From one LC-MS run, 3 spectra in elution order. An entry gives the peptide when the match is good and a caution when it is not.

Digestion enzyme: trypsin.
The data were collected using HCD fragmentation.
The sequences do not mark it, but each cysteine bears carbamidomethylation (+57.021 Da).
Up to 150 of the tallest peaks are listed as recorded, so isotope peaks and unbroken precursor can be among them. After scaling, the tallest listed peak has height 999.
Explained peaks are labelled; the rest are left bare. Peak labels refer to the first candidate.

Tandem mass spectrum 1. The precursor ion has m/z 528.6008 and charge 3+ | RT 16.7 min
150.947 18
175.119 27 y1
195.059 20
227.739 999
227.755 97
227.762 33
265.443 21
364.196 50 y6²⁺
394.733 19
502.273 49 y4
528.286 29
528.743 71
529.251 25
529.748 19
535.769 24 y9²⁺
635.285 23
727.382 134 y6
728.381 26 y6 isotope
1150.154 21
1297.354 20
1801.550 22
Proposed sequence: AAQSGVSQQPQAQQR
Conf.: probable
Precursor error: -0.4 ppm
Cleavages seen: 4 of 14
Residues whose order the peaks leave open: A1-V6, S7-Q9, P10-Q11, A12-Q14

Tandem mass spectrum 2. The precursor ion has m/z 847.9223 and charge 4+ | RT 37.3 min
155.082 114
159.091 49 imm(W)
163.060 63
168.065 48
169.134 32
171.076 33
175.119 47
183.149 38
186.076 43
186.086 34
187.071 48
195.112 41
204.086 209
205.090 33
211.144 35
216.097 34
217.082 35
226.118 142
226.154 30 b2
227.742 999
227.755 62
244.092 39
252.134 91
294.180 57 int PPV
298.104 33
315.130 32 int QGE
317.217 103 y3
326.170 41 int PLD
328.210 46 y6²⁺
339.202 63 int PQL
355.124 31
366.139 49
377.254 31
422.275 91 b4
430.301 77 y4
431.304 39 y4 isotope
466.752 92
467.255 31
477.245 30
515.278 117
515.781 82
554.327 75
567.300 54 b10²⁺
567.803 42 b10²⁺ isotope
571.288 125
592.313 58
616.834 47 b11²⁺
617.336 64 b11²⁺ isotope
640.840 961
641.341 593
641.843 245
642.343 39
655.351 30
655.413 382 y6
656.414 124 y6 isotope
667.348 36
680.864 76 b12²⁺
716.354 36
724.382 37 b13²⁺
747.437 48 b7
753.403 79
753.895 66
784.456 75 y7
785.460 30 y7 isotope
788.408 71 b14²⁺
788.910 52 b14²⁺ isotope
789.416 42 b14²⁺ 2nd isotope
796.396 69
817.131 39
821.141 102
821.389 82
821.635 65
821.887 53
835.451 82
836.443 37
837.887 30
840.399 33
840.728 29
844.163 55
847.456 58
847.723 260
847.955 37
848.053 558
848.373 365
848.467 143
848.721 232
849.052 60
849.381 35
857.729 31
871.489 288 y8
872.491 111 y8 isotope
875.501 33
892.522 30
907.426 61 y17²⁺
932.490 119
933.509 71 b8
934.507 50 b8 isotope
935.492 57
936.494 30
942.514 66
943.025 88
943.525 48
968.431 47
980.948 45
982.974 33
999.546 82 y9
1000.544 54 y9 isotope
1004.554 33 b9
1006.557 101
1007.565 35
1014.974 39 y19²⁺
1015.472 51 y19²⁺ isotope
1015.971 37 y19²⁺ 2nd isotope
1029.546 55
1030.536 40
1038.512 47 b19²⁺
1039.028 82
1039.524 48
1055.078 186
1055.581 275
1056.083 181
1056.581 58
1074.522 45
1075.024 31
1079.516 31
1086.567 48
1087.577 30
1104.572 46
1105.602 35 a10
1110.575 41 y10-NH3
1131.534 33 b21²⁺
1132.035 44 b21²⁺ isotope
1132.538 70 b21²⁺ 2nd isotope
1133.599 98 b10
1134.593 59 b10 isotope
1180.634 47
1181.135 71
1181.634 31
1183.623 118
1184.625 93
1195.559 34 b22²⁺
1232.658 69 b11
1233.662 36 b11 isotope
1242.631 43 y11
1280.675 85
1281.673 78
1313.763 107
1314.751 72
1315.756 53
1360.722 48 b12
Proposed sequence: KPPVPLDWAEVQSQGEEANADQQSEPQLGLK
Conf.: secure
Precursor error: +0.5 ppm
Cleavages seen: 19 of 30
Residues whose order the peaks leave open: K1-P2, P3-V4, P5-D7, G15-N19, P26-Q27, G29-K31

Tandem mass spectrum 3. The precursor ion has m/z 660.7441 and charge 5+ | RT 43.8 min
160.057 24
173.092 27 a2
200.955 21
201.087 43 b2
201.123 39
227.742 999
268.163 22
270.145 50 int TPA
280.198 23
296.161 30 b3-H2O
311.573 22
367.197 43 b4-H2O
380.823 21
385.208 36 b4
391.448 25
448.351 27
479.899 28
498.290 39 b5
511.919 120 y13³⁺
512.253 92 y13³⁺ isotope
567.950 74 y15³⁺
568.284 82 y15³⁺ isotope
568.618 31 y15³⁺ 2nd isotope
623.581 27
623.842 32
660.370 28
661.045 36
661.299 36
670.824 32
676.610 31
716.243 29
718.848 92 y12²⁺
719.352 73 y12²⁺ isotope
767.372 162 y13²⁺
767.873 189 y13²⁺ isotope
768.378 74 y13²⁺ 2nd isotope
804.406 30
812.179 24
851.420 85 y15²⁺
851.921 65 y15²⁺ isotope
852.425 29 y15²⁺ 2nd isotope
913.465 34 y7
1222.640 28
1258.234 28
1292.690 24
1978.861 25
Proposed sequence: EALAIIGDINTVTVSTPAPPPVDDSWLQHSR
Conf.: uncertain